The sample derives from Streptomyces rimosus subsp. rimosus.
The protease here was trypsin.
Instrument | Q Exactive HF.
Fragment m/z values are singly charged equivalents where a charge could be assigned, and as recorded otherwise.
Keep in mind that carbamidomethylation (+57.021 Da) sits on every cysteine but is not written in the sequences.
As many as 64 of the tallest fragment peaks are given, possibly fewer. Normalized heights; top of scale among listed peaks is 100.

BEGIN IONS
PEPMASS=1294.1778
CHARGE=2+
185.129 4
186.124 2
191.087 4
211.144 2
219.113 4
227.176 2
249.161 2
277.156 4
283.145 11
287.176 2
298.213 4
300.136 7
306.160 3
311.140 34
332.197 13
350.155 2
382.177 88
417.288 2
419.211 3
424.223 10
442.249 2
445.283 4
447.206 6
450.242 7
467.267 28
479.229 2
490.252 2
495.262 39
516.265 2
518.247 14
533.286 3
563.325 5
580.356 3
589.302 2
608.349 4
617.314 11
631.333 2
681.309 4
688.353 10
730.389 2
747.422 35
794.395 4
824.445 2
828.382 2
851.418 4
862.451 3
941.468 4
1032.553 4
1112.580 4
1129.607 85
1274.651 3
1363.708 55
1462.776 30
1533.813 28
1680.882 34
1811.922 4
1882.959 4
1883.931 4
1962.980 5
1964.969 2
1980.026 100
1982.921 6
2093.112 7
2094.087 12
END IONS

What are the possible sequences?
YFAIIPAMFAVAYPGLDTLNIMR
Confidence in the match: firm
Next best: none

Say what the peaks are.
306.160 y2+
533.286 y4+
747.422 y6+
862.451 y7+
1032.553 y9+
1129.607 y10+
1363.708 y12+
1462.776 y13+
1533.813 y14+
1680.882 y15+
1811.922 y16+
1882.959 y17+
1980.026 y18+
2093.112 y19+
311.140 b2+
382.177 b3+
495.262 b4+
608.349 b5+
516.265 y4-NH3+
730.389 y6-NH3+
1112.580 y10-NH3+
1274.651 y11-H2O+
1962.980 y18-NH3+
283.145 a2+
467.267 a4+
185.129 AI internal
211.144 IP internal
219.113 FA internal
227.176 II internal
298.213 AII internal
300.136 PAM internal
332.197 FAI internal
350.155 AMF internal
445.283 FAII internal
447.206 PAMF internal
518.247 PAMFA internal
617.314 PAMFAV internal

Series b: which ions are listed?
b2, b3, b4 and b5.

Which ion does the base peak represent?
m/z: 1980.026 | Ion: y18+ | Description: the last 18 residues (PAMFAVAYPGLDTLNIMR), charge 1+

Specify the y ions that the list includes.
y2, y4, y6, y7, y9, y10, y12, y13, y14, y15, y16, y17, y18 and y19.

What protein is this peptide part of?
Potassium-transporting ATPase ATP-binding subunit (kdpB1, A0ABY3YXL4), residues 608 to 630.